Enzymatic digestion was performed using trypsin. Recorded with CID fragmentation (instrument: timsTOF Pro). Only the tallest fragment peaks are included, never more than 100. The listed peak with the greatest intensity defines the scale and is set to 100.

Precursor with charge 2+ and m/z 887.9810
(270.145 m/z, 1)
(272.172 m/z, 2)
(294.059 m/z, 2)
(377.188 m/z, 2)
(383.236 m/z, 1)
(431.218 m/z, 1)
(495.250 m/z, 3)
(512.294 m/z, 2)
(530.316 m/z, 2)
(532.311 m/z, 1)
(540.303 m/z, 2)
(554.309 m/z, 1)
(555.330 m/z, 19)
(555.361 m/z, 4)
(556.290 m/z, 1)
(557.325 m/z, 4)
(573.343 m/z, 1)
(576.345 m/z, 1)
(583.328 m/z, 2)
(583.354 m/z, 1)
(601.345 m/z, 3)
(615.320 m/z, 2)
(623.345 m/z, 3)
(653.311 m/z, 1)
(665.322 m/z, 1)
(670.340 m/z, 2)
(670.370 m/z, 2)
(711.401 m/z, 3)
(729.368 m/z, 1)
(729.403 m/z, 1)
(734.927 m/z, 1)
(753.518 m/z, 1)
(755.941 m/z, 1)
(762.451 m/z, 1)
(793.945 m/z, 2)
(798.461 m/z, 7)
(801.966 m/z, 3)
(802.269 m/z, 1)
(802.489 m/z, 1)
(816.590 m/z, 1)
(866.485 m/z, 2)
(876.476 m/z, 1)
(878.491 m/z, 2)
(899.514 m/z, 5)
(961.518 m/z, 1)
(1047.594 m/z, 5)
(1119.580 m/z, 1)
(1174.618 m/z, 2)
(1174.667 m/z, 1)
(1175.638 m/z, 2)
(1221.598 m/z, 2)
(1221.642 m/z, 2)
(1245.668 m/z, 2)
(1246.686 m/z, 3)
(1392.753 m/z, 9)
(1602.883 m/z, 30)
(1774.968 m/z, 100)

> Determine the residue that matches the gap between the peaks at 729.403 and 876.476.
The step is 147.073; phenylalanine (F) has residue mass 147.068 and matches it.

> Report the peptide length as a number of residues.
A total of 16 residues.

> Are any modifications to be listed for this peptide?
No, nothing to report.

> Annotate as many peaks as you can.
b3 (270.145), y2 (272.172), internal QFT (377.188), b4 (383.236), b5-H2O (512.294), y5 (555.330), a6 (573.343), b6-H2O (583.328), b6 (601.345), y11²⁺ (623.345), y6 (670.340), b7-H2O (711.401), b7 (729.403), y7 (798.461), b8 (876.476), y8 (899.514), y10 (1174.618), y11 (1245.668), y12 (1392.753), y14 (1602.883), precursor (1774.968)

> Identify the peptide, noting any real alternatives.
TAPIFAQFTKDPSVPR [0.99]

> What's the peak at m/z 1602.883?
The peak at m/z 1602.883 belongs to y14, i.e. the last 14 residues (PIFAQFTKDPSVPR), charge 1+.

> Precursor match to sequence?
The calculated m/z is 887.9780, so the error is +3.4 ppm.